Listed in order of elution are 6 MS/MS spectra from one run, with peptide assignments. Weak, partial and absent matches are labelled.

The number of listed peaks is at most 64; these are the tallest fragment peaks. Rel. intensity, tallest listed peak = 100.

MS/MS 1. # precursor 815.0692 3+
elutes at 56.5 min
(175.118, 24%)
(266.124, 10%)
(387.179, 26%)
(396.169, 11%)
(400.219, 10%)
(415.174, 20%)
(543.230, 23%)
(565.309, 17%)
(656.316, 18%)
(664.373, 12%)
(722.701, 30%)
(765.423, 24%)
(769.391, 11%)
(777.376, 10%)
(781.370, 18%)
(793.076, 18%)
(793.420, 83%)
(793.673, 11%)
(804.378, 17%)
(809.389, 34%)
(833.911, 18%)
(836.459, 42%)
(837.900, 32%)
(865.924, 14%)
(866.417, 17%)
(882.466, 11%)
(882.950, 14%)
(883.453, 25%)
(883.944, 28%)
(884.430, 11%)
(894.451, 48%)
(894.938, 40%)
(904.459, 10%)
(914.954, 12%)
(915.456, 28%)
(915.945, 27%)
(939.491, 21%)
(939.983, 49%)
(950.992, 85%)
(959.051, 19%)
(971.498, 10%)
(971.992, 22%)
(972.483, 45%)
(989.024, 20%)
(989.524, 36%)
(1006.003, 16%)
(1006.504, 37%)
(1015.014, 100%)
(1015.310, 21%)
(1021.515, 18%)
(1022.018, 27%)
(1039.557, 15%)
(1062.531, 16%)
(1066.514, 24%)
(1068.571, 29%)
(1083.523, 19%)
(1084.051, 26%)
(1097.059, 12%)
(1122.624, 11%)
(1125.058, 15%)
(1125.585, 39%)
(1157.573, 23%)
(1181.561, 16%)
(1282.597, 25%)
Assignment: unknown

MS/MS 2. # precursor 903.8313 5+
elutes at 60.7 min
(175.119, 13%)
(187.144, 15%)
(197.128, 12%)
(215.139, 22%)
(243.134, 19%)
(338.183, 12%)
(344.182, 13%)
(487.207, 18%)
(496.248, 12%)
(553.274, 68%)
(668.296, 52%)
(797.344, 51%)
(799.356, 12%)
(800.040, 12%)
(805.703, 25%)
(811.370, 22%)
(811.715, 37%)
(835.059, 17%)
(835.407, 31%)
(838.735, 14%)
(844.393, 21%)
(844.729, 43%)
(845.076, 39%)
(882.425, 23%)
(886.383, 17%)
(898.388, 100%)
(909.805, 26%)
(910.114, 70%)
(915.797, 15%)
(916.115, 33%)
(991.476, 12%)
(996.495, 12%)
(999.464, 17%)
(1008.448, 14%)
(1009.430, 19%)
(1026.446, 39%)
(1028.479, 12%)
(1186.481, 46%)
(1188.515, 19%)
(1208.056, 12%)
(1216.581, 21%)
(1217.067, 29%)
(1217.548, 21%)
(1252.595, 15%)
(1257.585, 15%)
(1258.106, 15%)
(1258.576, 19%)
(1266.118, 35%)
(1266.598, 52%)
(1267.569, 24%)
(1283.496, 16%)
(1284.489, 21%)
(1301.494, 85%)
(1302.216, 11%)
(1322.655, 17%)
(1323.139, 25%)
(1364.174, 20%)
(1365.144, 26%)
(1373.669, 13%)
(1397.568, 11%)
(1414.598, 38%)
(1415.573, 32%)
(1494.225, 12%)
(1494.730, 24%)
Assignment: WYHNGVELQESSKIHYTNTSGVLTLEILDC[Carbamidomethyl]QTEDGGTYR with an M+1 precursor (prob. 0.85) or WYHNGVELQESSKIHYTN[Deamidated]TSGVLTLEILDC[Carbamidomethyl]QTEDGGTYR (prob. 0.10)
Either deamidation, or the instrument picked a heavier isotope.
Peak labels for the leading candidate:
175.119 y1 +R
338.183 y2 +Y
496.248 y4 +GT
553.274 y5 +G
668.296 y6 +D
797.344 y7 +E
898.388 y8 +T
1026.446 y9 +Q
1186.481 y10 +C[Carbamidomethyl]
1301.494 y11 +D
1414.598 y12 +L
487.207 b3 +WYH
886.383 b7
999.464 b8 +L
1216.581 b21++
811.370 b21+++
1266.118 b22++ +V
844.393 b22+++
1322.655 b23++ +L
915.797 b24+++ +T
1494.225 b26++ +LE
996.495 b26+++
1008.448 y9-H2O
1009.430 y9-NH3
1283.496 y11-H2O
1284.489 y11-NH3
1397.568 y12-NH3
1028.479 b17-NH3++
1208.056 b21-NH3++
1257.585 b22-NH3++
1364.174 b24-H2O++
187.144 LT-CO internal
197.128 LT-H2O internal
215.139 LT internal
243.134 EL internal
344.182 TLE internal
844.729 b22+++ isotope
1494.730 b26++ isotope

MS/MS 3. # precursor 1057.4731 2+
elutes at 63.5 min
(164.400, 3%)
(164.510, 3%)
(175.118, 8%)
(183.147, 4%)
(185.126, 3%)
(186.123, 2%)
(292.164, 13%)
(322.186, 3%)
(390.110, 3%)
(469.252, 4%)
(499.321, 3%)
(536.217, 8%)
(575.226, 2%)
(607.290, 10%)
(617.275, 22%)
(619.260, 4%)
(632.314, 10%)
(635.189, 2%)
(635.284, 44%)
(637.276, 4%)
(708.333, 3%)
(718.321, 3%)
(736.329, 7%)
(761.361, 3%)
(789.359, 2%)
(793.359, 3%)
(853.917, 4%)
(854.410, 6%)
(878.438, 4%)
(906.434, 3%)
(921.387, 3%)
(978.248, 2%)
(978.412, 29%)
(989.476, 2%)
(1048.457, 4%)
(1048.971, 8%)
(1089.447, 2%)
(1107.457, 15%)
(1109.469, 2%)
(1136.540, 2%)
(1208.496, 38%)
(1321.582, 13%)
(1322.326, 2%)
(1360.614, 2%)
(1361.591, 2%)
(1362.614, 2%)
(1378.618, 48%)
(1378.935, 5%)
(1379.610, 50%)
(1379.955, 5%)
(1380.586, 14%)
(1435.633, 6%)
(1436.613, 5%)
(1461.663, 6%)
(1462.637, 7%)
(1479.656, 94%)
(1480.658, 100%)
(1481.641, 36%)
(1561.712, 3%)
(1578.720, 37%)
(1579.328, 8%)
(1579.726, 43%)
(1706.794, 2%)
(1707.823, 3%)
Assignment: C[Pyro-carbamidomethyl]TYKVTGLTEGC[Carbamidomethyl]EYFFR (prob. 0.70) or other (prob. 0.30)
Peak labels:
175.118 y1 +R
322.186 y2 +F
469.252 y3 +F
632.314 y4 +Y
761.361 y5 +E
921.387 y6 +C[Carbamidomethyl]
978.412 y7 +G
1107.457 y8 +E
1208.496 y9 +T
1321.582 y10 +L
1378.618 y11 +G
1479.656 y12 +T
1578.720 y13 +V
1706.794 y14 +K
853.917 y14++
536.217 b4
635.284 b5 +V
736.329 b6 +T
793.359 b7 +G
906.434 b8 +L
1136.540 b10 +TE
1089.447 y8-H2O
1360.614 y11-H2O
1361.591 y11-NH3
1461.663 y12-H2O
1462.637 y12-NH3
1561.712 y13-NH3
390.110 b3-H2O
617.275 b5-H2O
718.321 b6-H2O
989.476 b9-H2O
607.290 a5
708.333 a6
878.438 a8
1048.457 prec-H2O++
1048.971 prec-NH3++
292.164 YK internal
1379.610 y11 isotope
1480.658 y12 isotope
1579.726 y13 isotope

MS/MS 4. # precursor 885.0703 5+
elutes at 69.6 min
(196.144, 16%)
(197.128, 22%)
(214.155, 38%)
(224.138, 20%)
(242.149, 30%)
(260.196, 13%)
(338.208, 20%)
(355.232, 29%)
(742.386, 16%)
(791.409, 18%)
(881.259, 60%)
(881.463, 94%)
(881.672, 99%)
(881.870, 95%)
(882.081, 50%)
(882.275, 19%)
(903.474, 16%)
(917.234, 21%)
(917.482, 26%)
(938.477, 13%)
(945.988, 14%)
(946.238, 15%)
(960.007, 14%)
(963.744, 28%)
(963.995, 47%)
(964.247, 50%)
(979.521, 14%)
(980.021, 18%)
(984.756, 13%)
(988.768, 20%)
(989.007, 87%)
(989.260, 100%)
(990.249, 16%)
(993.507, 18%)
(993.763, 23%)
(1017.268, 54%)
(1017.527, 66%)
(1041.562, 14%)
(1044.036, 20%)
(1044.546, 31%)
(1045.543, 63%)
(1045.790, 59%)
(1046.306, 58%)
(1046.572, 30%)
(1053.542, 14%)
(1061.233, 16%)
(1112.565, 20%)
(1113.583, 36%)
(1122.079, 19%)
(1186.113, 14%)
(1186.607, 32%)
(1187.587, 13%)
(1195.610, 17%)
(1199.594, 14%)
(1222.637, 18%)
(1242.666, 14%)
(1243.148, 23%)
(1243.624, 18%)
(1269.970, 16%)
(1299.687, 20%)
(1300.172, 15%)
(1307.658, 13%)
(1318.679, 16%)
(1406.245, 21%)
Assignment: QLLLTADDRVN[Ammonia-loss]PC[Carbamidomethyl]IGGVILFHETLYEKADDGRPFPQVIK (prob. 0.35) or other (prob. 0.65)
Peak labels:
260.196 y2 +IK
989.007 y17++
1053.542 y18++ +E
1122.079 y19++ +H
1195.610 y20++ +F
1318.679 y35+++
242.149 b2 +QL
355.232 b3 +L
1222.637 b11
903.474 b17++
960.007 b18++ +I
791.409 y14-H2O++
980.021 y17-H2O++
1044.546 y18-H2O++
1113.583 y19-NH3++
1186.607 y20-H2O++
1243.148 y21-H2O++
1243.624 y21-NH3++
1299.687 y22-H2O++
1300.172 y22-NH3++
1406.245 y25-H2O++
224.138 b2-H2O
338.208 b3-NH3
214.155 a2
881.463 prec-H2O^5
881.672 prec-NH3^5
881.870 prec-NH3^5 isotope

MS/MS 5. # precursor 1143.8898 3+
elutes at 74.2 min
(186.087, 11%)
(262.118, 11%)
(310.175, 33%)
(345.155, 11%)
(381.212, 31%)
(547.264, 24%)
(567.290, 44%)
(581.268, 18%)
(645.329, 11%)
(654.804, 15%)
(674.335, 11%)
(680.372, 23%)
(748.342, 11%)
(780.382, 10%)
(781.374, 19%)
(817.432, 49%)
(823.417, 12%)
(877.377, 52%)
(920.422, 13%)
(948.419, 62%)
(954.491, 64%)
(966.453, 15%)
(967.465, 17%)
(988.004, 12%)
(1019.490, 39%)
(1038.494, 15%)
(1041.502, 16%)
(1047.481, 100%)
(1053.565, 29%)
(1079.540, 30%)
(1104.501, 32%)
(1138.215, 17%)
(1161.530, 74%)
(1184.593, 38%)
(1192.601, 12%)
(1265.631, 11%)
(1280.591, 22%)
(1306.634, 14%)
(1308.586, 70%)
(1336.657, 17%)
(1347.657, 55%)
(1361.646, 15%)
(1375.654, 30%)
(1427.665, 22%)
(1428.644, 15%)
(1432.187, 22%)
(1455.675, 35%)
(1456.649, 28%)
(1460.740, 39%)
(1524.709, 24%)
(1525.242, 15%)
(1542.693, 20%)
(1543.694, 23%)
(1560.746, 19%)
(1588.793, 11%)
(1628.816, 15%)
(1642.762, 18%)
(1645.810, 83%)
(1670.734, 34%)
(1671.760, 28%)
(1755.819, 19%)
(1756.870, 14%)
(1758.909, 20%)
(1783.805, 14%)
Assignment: FRQDSNEAVGGFFSQIGQLYMVHHLWAYK with an M+1 precursor (prob. 0.90) or FRQDSNEAVGGFFSQ[Deamidated]IGQLYMVHHLWAYK (prob. 0.10)
Either deamidation, or the instrument picked a heavier isotope.
Peak labels for the leading candidate:
310.175 y2 +YK
381.212 y3 +A
567.290 y4 +W
680.372 y5 +L
817.432 y6 +H
954.491 y7 +H
1053.565 y8 +V
1184.593 y9 +M
1347.657 y10 +Y
674.335 y10++
1460.740 y11 +L
1588.793 y12 +Q
1645.810 y13 +G
823.417 y13++
1758.909 y14 +I
547.264 b4
748.342 b6 +SN
877.377 b7 +E
948.419 b8 +A
1047.481 b9 +V
1104.501 b10 +G
1161.530 b11 +G
581.268 b11++
1308.586 b12 +F
654.804 b12++
1455.675 b13 +F
1542.693 b14 +S
1670.734 b15 +Q
1783.805 b16 +I
1041.502 b19++ +GQL
1306.634 b23++
1524.709 b26++ +HLW
1628.816 y13-NH3
920.422 a8
1019.490 a9
1280.591 a12
1427.665 a13
1642.762 a15
186.087 GQ internal
262.118 GGF internal
1543.694 b14 isotope

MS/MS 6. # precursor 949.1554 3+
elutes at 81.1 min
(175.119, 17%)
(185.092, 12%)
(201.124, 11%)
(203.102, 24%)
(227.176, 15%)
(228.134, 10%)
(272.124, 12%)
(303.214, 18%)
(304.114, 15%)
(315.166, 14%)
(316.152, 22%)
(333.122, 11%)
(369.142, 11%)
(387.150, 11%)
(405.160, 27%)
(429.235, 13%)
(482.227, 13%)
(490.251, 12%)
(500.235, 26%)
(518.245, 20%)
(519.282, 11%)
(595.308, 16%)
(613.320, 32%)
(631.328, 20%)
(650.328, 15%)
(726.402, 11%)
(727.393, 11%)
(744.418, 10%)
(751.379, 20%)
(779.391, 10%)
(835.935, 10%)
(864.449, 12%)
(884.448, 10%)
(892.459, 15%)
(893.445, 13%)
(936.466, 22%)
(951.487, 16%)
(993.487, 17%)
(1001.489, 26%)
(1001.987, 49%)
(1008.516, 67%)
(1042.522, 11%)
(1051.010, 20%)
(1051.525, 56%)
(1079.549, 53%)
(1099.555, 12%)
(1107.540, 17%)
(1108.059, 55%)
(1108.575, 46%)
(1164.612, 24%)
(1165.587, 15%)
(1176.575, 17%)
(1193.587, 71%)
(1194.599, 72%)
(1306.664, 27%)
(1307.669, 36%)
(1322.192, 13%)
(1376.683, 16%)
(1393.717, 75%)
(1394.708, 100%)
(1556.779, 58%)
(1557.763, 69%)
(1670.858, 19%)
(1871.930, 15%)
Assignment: TTSDLLLVMSNLYSLN[Deamidated]AGSLTMSEKR (prob. 0.70) or other (prob. 0.30)
Peak labels:
175.119 y1 +R
303.214 y2 +K
519.282 y4 +SE
650.328 y5 +M
751.379 y6 +T
864.449 y7 +L
951.487 y8 +S
1008.516 y9 +G
1079.549 y10 +A
1194.599 y11 +N[Deamidated]
1307.669 y12 +L
1394.708 y13 +S
1557.763 y14 +Y
779.391 y14++
1670.858 y15 +L
835.935 y15++
1871.930 y17 +SN
936.466 y17++
1001.987 y18++ +M
1051.525 y19++ +V
1108.059 y20++ +L
1164.612 y21++ +L
1322.192 y24++ +SDL
203.102 b2 +TT
405.160 b4 +SD
518.245 b5 +L
631.328 b6 +L
744.418 b7 +L
1176.575 y11-H2O
1376.683 y13-H2O
884.448 y16-NH3++
993.487 y18-NH3++
1042.522 y19-H2O++
1099.555 y20-NH3++
185.092 b2-H2O
272.124 b3-H2O
387.150 b4-H2O
500.235 b5-H2O
613.320 b6-H2O
726.402 b7-H2O
490.251 a5
201.124 SL internal
227.176 LL internal
228.134 NL internal
304.114 TSD internal
315.166 SNL internal
316.152 SDL internal
333.122 MSN internal
429.235 SDLL internal

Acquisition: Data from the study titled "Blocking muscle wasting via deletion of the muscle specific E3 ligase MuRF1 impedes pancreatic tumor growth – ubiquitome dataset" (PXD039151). Sample species: Mus musculus. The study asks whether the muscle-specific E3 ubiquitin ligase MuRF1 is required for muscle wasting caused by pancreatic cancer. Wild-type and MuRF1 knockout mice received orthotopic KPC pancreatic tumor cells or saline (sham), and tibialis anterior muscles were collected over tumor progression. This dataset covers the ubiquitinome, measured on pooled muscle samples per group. Sample details: material: tibialis anterior muscle (pooled); extract: diGly (K-ε-GG) ubiquitin remnant peptide enrichment. Proteolytic enzyme: trypsin. Spectra were recorded on Orbitrap Fusion Lumos using HCD fragmentation.